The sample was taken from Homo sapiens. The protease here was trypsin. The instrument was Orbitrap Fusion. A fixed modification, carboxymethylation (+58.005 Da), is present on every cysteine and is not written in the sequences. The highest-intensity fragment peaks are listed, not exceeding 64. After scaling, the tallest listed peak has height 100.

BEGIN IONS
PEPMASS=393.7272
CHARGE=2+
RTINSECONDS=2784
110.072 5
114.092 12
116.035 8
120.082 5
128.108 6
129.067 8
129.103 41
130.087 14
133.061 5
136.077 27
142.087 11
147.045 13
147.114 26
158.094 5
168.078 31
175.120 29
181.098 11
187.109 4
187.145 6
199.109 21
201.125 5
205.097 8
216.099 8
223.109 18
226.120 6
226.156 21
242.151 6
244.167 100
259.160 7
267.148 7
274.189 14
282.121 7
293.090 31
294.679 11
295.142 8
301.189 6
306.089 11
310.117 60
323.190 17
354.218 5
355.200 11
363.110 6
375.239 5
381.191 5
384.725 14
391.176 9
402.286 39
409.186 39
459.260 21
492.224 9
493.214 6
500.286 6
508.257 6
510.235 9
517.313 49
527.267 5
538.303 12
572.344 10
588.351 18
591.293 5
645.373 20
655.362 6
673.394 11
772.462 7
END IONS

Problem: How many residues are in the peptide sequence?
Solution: The peptide is 7 residues long.

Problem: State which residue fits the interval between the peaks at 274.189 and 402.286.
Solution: It works out to 128.097, which fits lysine (K) (residue mass 128.095).

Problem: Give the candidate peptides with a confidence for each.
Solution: (fo)-LGADKVR
Posterior probability: 85%
Other candidates: none close

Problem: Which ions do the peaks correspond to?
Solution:
a1: 114.092
b1: 142.087
y1-NH3: 158.094
y1: 175.120
b2-H2O: 181.098
b2: 199.109
a3: 242.151
y4(2+): 259.160
y2: 274.189
y5(2+): 294.679
y6(2+): 323.190
prec-H2O(2+): 384.725
y3: 402.286
y4-NH3: 500.286
y4: 517.313
y5: 588.351
y6: 645.373

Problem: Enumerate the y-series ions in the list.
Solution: y1, y2, y3, y4, y5 and y6.

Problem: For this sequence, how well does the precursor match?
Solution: Compared with the calculated m/z (393.7271), the error amounts to +0.4 ppm.

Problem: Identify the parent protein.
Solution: Bifunctional ligase/repressor BirA (birA, P06709, Escherichia coli), residues 164 to 170.

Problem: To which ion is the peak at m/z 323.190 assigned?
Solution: The peak at m/z 323.190 is y6(2+): the last 6 residues (GADKVR), charge 2+.